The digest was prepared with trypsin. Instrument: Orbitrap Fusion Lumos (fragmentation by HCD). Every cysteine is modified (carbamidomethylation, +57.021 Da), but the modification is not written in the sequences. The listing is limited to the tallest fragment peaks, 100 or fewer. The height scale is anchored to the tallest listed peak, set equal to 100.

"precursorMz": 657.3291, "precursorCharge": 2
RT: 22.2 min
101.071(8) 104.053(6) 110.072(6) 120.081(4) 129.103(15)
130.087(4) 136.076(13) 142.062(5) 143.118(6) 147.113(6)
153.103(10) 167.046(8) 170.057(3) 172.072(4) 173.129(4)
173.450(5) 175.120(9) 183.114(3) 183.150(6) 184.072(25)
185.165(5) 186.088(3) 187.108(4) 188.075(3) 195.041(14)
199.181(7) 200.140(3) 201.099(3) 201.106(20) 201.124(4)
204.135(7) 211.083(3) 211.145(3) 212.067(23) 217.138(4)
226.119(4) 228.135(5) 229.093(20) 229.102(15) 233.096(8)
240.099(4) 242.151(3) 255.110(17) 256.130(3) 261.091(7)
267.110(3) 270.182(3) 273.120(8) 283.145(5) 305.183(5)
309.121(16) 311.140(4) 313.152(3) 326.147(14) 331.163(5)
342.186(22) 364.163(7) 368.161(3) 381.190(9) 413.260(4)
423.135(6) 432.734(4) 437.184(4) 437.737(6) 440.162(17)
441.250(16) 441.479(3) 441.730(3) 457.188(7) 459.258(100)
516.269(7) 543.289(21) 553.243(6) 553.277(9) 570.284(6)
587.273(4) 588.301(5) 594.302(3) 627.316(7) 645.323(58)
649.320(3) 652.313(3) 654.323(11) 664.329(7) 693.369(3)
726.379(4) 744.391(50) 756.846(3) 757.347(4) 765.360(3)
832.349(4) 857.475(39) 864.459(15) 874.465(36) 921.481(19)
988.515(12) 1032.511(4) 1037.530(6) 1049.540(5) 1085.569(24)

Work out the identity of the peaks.
- 147.11: y1
- 204.14: y2
- 305.18: y3
- 459.26: y5
- 588.30: y6
- 645.32: y7
- 744.39: y8
- 857.48: y9
- 988.52: y10
- 1085.57: y11
- 543.29: y11²⁺
- 229.09: b2
- 326.15: b3
- 457.19: b4
- 129.10: y1-H2O
- 130.09: y1-NH3
- 187.11: y2-NH3
- 441.25: y5-H2O
- 627.32: y7-H2O
- 726.38: y8-H2O
- 211.08: b2-H2O
- 212.07: b2-NH3
- 309.12: b3-NH3
- 440.16: b4-NH3
- 553.24: b5-NH3
- 652.31: b6-NH3
- 201.10: a2
- 201.11: int(PM-CO)
- 229.10: int(PM)
- 256.13: int(PGT)
- 270.18: int(LVG)
- 313.15: int(PGTG)
- 342.19: int(PML)
- 104.05: immonium M

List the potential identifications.
- NNPMLVGEPGTGK (confidence 0.99)

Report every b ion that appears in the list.
b2, b3 and b4.